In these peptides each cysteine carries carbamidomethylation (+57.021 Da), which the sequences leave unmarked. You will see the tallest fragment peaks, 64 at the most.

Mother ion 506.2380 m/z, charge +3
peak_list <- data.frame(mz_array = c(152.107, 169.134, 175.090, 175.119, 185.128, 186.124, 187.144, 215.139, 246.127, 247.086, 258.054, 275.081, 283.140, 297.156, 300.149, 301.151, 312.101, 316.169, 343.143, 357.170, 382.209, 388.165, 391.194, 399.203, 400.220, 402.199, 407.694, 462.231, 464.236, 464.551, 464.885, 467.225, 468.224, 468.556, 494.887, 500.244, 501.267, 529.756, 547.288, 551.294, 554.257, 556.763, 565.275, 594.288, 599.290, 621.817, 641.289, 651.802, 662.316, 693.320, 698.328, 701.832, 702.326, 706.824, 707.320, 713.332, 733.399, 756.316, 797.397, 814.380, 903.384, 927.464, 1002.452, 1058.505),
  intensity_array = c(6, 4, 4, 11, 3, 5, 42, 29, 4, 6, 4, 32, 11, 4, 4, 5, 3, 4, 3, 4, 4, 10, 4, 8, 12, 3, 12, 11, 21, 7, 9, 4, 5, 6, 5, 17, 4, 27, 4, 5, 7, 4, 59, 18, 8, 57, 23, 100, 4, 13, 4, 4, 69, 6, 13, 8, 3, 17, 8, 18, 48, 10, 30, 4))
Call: NCLAMLTNHATDR, near certain
Monoisotopic mass: 1515.6922 Da
Mass error: -0.0 ppm
Intensity explained: 38%
Source protein: Coatomer subunit beta (CHLRE_04g217921v5, A0A2K3DTG4)
Neutral mass: 1515.692 Da
Annotation: {"565.275": "y10^2", "621.817": "y11^2", "275.081": "b2", "529.756": "y9^2", "464.236": "y8^2", "814.380": "y7", "693.320": "y12-NH3^2", "407.694": "y7^2", "175.119": "y1", "462.231": "y4", "927.464": "y8", "388.165": "b3", "713.332": "y6", "599.290": "y5", "247.086": "a2", "468.556": "y12^3 M+1", "468.224": "y12^3", "391.194": "y3", "556.763": "y10-NH3^2", "1058.505": "y9", "701.832": "y12^2", "316.169": "LAM internal", "300.149": "y5^2", "258.054": "b2-NH3", "357.170": "y6^2"}

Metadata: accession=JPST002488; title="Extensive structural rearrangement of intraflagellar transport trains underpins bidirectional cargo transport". Source species: Chlamydomonas reinhardtii. Conditions of this sample: strain: CC-4422 (dhc1b-3, mt+); genotype: dhc1b-3 temperature-sensitive dynein-2 heavy chain mutant; material: cilia; treatment: 34 °C for 10 hours, in situ DSSO cross-linking; medium: Tris-acetate-phosphate (TAP); extract: DSSO cross-linked peptides, size exclusion chromatography fraction; fraction: SEC B12. Protease used: trypsin. Measured on Orbitrap Eclipse.